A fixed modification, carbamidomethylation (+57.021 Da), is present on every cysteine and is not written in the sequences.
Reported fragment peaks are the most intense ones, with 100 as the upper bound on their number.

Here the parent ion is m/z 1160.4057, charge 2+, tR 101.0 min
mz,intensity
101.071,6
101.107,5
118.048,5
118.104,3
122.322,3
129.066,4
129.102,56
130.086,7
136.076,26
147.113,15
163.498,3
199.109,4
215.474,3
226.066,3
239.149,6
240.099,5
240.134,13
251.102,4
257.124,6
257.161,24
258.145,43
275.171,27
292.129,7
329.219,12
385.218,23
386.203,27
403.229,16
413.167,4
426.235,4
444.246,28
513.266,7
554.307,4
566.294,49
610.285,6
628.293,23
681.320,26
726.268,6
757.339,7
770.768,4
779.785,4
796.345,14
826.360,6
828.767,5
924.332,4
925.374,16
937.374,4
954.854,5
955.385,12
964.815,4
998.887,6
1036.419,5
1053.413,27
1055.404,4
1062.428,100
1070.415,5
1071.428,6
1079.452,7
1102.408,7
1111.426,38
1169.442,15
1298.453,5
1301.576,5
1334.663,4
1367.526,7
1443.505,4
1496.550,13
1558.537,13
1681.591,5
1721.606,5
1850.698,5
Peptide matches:
1) KSLDS(ph)DES(ph)EDEEDDYQQK (99%)
Monoisotopic mass: 2318.7989 Da
Precursor mass error: -0.9 ppm
Matched intensity: 65%
Backbone bonds with an ion: 11 of 17
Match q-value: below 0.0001
Protein match: 28 kDa heat- and acid-stable phosphoprotein (PDAP1, Q13442)
Order not fixed by the main ion series: K1-L3, S5-D6, E7-E9, D10-E11
Marked peaks: imm. Q (101.071); a1 (101.107); y1-H2O (129.102); y1-NH3 (130.086); imm. Y (136.076); y1 (147.113); b2-NH3 (199.109); QQ internal (257.124); y2-H2O (257.161); y2-NH3 (258.145); y2 (275.171); YQ internal (292.129); b3 (329.219); y3-H2O (385.218); y3-NH3 (386.203); y3 (403.229); b4-H2O (426.235); b4 (444.246); b5-H3PO4 (513.266); y4 (566.294); b6-H3PO4 (628.293); y5 (681.320); b6 (726.268); b7-H3PO4 (757.339); y6 (796.345); b14-H3PO4^2+ (828.767); b8-H3PO4 (924.332); y7 (925.374); y8-H2O (1036.419); prec-H3PO4^2+ (1111.426); y9 (1169.442); y11-H3PO4 (1367.526); y12-H3PO4 (1496.550)

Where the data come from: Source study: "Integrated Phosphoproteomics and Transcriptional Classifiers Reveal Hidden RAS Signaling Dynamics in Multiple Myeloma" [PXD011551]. Organism(s): Homo sapiens. Experimental condition: health: multiple myeloma; strain: AMO-1; extract: phosphopeptide enrichment (Fe3+-IMAC). Enzyme used for proteolysis: trypsin. Spectra were recorded on Q Exactive Plus using HCD fragmentation.